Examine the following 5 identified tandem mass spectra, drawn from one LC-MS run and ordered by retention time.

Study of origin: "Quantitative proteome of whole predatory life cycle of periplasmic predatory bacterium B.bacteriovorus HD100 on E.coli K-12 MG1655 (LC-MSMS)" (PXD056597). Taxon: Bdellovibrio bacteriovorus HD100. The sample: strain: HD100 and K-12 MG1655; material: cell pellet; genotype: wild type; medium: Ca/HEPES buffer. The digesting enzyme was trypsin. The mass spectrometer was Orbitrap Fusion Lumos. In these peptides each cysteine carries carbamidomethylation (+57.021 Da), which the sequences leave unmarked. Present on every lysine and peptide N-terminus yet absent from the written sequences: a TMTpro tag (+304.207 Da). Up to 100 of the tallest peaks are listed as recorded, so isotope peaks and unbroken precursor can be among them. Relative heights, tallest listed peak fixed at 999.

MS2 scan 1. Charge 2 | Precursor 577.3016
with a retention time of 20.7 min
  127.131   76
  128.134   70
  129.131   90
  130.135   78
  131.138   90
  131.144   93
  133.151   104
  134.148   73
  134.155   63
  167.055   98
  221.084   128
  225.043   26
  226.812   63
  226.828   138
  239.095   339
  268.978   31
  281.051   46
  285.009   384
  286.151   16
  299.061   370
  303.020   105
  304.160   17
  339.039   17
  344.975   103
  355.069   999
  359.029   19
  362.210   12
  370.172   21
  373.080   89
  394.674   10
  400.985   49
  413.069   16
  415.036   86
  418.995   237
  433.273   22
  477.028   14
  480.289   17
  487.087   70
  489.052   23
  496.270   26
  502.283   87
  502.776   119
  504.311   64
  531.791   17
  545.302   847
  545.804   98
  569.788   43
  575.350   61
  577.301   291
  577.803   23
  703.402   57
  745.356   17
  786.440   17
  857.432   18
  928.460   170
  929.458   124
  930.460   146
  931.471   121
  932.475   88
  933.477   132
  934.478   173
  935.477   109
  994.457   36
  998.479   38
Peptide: GAAAQM(ox)ER, probability 90%
Chemical formula: C40[13C]7H81N13[15N]2O16S | Error: +0.4 ppm | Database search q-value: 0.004 | From protein: Serine--tRNA ligase (serS, Q6MRK1) | Residues: 175-182 | Precursor neutral mass: 1152.589 Da
Interpreted peaks: 545.30 is precursor-CH4SO++, 577.30 is precursor++, 133.15 is tag reporter, 545.80 is precursor-CH4SO++ M+1, 131.14 is tag reporter, 129.13 is tag reporter, 131.14 is tag reporter, 130.14 is tag reporter, 127.13 is tag reporter, 134.15 is tag reporter, 128.13 is tag reporter, 504.31 is b3, 134.16 is tag reporter, 575.35 is b4, 703.40 is b5, 577.80 is precursor++ M+1, 433.27 is b2, 786.44 is b6-CH4SO, 304.16 is y2, 286.15 is y2-H2O

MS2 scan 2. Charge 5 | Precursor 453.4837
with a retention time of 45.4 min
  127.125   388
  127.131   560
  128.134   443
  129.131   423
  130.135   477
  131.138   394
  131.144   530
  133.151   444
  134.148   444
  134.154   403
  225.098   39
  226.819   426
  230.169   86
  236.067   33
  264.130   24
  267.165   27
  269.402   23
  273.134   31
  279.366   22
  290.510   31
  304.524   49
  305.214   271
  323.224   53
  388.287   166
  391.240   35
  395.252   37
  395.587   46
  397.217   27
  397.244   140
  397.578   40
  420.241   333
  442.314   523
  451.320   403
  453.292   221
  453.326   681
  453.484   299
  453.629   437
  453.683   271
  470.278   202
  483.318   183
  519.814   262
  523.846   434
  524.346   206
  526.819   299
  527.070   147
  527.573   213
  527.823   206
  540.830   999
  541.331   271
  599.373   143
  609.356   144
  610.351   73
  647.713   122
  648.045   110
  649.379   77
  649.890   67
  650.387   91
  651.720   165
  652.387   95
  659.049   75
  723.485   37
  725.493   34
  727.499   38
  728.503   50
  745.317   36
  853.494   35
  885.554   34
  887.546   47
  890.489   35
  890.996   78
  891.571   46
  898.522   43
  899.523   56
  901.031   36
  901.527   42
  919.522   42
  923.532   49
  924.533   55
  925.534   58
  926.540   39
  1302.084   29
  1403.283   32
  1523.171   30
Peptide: DLKDHYKK, probability 99%
Chemical formula: C79[13C]28H175N17[15N]8O26 | Error: -0.9 ppm | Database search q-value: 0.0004 | From protein: Glucokinase (glk, Q6MNM4) | Residues: 276-283 | Precursor neutral mass: 2262.382 Da
Interpreted peaks: 540.83 is b4++, 127.13 is tag reporter, 131.14 is tag reporter, 442.31 is y2++, 130.14 is tag reporter, 133.15 is tag reporter, 134.15 is tag reporter, 128.13 is tag reporter, 523.85 is y3++, 129.13 is tag reporter, 451.32 is y1, 134.15 is tag reporter, 131.14 is tag reporter, 127.13 is tag reporter, 420.24 is b1, 453.48 is precursor^5, 305.21 is whole tag, 453.68 is precursor^5 M+1, 541.33 is b4++ M+1, 524.35 is y3++ M+1, 483.32 is b3++, 609.36 is b5++, 650.39 is y5++ M+1, 649.89 is y5++, 395.59 is y4+++ M+1, 898.52 is b7-NH3++, 395.25 is y4+++

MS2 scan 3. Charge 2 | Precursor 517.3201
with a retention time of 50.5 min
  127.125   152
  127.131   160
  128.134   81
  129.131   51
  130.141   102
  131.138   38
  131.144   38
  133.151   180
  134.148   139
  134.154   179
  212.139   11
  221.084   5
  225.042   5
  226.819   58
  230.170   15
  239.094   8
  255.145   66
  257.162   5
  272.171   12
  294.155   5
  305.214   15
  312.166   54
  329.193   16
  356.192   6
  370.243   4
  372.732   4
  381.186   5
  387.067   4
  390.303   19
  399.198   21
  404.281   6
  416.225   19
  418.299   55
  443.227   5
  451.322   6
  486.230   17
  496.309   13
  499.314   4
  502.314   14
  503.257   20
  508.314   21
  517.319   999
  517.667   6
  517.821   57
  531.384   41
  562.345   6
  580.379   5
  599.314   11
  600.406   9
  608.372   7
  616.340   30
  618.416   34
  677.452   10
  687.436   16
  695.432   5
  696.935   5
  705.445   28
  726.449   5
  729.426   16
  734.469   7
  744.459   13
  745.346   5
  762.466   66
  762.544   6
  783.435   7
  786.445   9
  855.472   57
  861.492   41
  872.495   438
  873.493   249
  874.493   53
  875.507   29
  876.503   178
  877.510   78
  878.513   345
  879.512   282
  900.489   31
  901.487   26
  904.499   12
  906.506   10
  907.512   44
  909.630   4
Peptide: LLSSGPR, probability 99%
Chemical formula: C39[13C]7H81N11[15N]2O13 | Error: +0.4 ppm | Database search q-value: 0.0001 | From protein: Aspartate ammonia-lyase (aspA, Q6MJC4) | Residues: 304-310 | Precursor neutral mass: 1032.626 Da
Interpreted peaks: 517.32 is precursor++, 133.15 is tag reporter, 134.15 is tag reporter, 127.13 is tag reporter, 127.13 is tag reporter, 134.15 is tag reporter, 130.14 is tag reporter, 128.13 is tag reporter, 255.15 is y2-NH3, 762.47 is b5, 517.82 is precursor++ M+1, 418.30 is b1, 312.17 is y3-NH3, 129.13 is tag reporter, 531.38 is b2, 131.14 is tag reporter, 131.14 is tag reporter, 618.42 is b3, 616.34 is y6, 705.45 is b4, 399.20 is y4-NH3, 508.31 is precursor-H2O++, 503.26 is y5, 416.23 is y4, 390.30 is a1, 486.23 is y5-NH3, 329.19 is y3, 687.44 is b4-H2O, 305.21 is whole tag, 744.46 is b5-H2O, 272.17 is y2, 599.31 is y6-NH3, 677.45 is a4, 600.41 is b3-H2O, 734.47 is a5

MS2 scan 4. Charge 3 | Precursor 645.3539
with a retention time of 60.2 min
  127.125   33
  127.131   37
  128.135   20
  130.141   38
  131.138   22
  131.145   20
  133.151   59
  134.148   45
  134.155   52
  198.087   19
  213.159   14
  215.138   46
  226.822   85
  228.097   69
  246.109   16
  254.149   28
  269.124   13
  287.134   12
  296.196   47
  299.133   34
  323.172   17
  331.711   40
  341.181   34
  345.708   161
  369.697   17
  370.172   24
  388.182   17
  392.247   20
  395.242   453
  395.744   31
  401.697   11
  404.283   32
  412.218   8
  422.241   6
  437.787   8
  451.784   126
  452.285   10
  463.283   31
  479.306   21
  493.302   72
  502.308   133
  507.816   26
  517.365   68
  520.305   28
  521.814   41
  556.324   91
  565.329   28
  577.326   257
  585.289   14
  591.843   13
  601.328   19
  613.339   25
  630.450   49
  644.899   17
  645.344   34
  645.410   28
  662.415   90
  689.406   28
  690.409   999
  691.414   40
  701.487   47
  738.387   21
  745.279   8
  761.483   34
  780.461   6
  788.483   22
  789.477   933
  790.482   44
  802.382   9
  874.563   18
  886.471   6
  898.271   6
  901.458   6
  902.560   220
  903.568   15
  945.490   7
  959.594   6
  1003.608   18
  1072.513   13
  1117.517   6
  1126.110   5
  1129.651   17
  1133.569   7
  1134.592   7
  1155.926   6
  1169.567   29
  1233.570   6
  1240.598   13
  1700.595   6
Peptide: VLIAPGNYHM(ox)EITR, probability 90%
Chemical formula: C80[13C]7H141N21[15N]2O24S | Error: -0.9 ppm | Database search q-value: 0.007 | From protein: Protein-glutamate methylesterase/protein-glutamine glutaminase (cheB, P62635) | Residues: 232-245 | Precursor neutral mass: 1933.040 Da
Interpreted peaks: 517.37 is b2, 133.15 is tag reporter, 134.16 is tag reporter, 630.45 is b3, 701.49 is b4, 134.15 is tag reporter, 130.14 is tag reporter, 127.13 is tag reporter, 127.13 is tag reporter, 404.28 is b1, 1169.57 is y10-CH4SO, 131.14 is tag reporter, 738.39 is y6-CH4SO, 131.15 is tag reporter, 128.14 is tag reporter, 601.33 is y5-CH4SO, 369.70 is y6-CH4SO++, 1072.51 is y9-CH4SO, 1240.60 is y11-CH4SO, 401.70 is y6++, 802.38 is y6, 1233.57 is y10

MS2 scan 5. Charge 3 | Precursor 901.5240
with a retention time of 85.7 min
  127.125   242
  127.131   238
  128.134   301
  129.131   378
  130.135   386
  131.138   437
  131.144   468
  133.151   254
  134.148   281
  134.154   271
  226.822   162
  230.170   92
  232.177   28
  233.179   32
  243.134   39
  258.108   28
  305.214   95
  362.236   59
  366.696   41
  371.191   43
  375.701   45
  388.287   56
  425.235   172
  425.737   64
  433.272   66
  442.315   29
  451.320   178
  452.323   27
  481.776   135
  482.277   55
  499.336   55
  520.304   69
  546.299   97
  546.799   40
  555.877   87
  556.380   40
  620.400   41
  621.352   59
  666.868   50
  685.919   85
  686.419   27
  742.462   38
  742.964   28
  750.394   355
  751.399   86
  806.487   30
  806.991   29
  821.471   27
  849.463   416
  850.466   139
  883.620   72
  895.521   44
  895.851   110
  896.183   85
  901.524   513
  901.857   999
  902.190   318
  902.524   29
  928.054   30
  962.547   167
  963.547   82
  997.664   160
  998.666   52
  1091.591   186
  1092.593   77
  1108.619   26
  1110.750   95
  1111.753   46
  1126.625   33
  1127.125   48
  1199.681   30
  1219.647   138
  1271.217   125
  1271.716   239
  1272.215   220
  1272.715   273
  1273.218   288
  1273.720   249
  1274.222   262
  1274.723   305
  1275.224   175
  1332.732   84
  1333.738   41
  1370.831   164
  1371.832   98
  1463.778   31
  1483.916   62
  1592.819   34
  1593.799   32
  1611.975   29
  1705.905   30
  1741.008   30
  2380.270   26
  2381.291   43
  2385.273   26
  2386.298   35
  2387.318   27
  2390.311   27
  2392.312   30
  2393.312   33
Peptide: GASTEVLEQIMELNKK, probability 99%
Chemical formula: C100[13C]21H207N23[15N]6O36S | Error: -0.2 ppm | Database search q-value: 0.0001 | From protein: Serine--tRNA ligase (serS, Q6MRK1) | Residues: 29-44 | Precursor neutral mass: 2701.550 Da
Interpreted peaks: 901.86 is precursor+++ M+1, 901.52 is precursor+++, 131.14 is tag reporter, 131.14 is tag reporter, 849.46 is b6, 130.14 is tag reporter, 129.13 is tag reporter, 750.39 is b5, 902.19 is precursor+++ M+2, 128.13 is tag reporter, 134.15 is tag reporter, 134.15 is tag reporter, 133.15 is tag reporter, 127.13 is tag reporter, 127.13 is tag reporter, 1091.59 is b8, 451.32 is y1, 962.55 is b7, 1370.83 is y6, 997.66 is y3, 850.47 is b6 M+1, 1219.65 is b9, 895.85 is precursor-NH3+++, 1371.83 is y6 M+1, 1110.75 is y4, 305.21 is whole tag, 555.88 is y4++, 751.40 is b5 M+1, 896.18 is precursor-NH3+++ M+1, 685.92 is y6++, 1332.73 is b10, 963.55 is b7 M+1, 1092.59 is b8 M+1, 883.62 is y2, 520.30 is b3, 433.27 is b2, 1483.92 is y7, 621.35 is b4, 362.24 is b1, 499.34 is y3++, 998.67 is y3 M+1, 1127.13 is b15++ M+1, 1111.75 is y4 M+1, 895.52 is precursor-H2O+++, 371.19 is int. LEQ, 1333.74 is b10 M+1, 620.40 is y5++, 556.38 is y4++ M+1, 243.13 is int. LE, 742.46 is y7++, 1592.82 is b12, 1126.63 is b15++, 1463.78 is b11, 806.49 is y8++, 1705.91 is b13, 1741.01 is y9, 806.99 is y8++ M+1, 1611.98 is y8, 902.52 is precursor+++ M+3, 442.32 is y2++, 742.96 is y7++ M+1, 258.11 is int. EQ, 452.32 is y1 M+1, 686.42 is y6++ M+1, 821.47 is a6